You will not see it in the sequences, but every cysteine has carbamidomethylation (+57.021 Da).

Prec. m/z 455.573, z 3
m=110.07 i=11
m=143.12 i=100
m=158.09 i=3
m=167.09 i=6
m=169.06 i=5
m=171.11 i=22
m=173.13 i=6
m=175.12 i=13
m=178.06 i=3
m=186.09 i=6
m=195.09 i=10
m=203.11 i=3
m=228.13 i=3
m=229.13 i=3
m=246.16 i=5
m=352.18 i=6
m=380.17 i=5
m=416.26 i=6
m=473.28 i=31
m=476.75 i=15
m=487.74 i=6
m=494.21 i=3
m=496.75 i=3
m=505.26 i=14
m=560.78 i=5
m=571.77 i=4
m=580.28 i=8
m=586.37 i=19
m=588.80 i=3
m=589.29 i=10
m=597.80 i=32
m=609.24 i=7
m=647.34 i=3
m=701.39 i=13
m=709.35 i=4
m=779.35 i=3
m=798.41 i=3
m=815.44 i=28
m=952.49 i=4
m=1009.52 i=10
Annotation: 175.12 is y1, 246.16 is y2, 416.26 is y4, 473.28 is y5, 586.37 is y6, 701.39 is y7, 815.44 is y8, 952.49 is y9, 476.75 is y9(2+), 1009.52 is y10, 505.26 is y10(2+), 597.80 is y12(2+), 647.34 is y13(2+), 171.11 is b2, 228.13 is b3, 779.35 is b8, 158.09 is y1-NH3, 229.13 is y2-NH3, 798.41 is y8-NH3, 496.75 is y10-NH3(2+), 560.78 is y11-NH3(2+), 588.80 is y12-H2O(2+), 589.29 is y12-NH3(2+), 143.12 is a2, 167.09 is GH-CO internal, 186.09 is GQ internal, 195.09 is GH internal, 380.17 is GQGH internal, 110.07 is immonium H
Rank 1: AVGQGHNDLGGLAR
Probability correct: 99%
Could also be: nothing close
PTMs: none
Formula: C56H93N21O19
Share of listed intensity explained: 88%
Bond coverage: 12 of 13
Protein: Tellurium resistance protein (FRAAL0606, Q0RT23)
Residues: 175-188

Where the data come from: The sample material stems from Frankia alni ACN14a. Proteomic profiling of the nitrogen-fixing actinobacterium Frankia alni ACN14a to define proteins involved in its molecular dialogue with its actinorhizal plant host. Sample details: strain: ACN14a. Proteins were proteolysed with trypsin. Acquisition was done on Q Exactive.